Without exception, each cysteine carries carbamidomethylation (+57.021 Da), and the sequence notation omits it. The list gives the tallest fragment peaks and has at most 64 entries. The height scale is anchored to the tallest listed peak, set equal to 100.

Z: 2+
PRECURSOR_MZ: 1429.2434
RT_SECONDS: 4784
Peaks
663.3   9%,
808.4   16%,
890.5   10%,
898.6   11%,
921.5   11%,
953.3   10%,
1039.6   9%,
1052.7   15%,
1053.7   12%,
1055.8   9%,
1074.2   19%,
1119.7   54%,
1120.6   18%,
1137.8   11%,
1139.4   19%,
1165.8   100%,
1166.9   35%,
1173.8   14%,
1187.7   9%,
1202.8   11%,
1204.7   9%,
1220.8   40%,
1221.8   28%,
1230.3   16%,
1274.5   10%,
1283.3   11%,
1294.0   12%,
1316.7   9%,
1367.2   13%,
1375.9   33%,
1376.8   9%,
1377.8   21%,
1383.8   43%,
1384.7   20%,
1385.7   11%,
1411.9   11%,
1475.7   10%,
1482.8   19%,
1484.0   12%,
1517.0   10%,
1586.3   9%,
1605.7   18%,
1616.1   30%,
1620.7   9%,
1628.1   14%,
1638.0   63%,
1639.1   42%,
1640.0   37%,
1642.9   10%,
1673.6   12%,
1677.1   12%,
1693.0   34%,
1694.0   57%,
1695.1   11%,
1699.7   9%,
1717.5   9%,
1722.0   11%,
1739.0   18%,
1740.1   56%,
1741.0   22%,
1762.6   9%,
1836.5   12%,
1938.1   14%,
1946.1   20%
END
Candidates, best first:
1) LLGEHIEEMLPIVYTPTIGQAIEQY, 90%
Calculated mass: 2856.4619 Da
Bonds covered: 7 of 24
Measured neutral mass: 2856.472 Da
Specificity: one end was not made by the enzyme
Order taken from the database: L1-M9, P11-I12, P16-I18, G19-Y25
Matched peaks: 1165.8 b10; 1638.0 b14; 1119.7 y10; 1383.8 y12; 1639.1 b14 isotope; 1220.8 y11; 1166.9 b10 isotope; 1693.0 y15; 1375.9 b12; 1221.8 y11 isotope; 1384.7 y12 isotope; 1482.8 y13; 1739.0 b15; 1120.6 y10 isotope; 808.4 y7; 1052.7 b9; 1053.7 b9 isotope; 1484.0 y13 isotope; 921.5 y8 or b8; 1137.8 a10; 1202.8 y11-H2O; 1376.8 b12 isotope

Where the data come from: Sample: Cutibacterium granulosum DSM 20700. Digest: trypsin. The measurements used Orbitrap Fusion Lumos as the mass spectrometer and CID for fragmentation. Expect fragment mass errors of up to 0.5 m/z.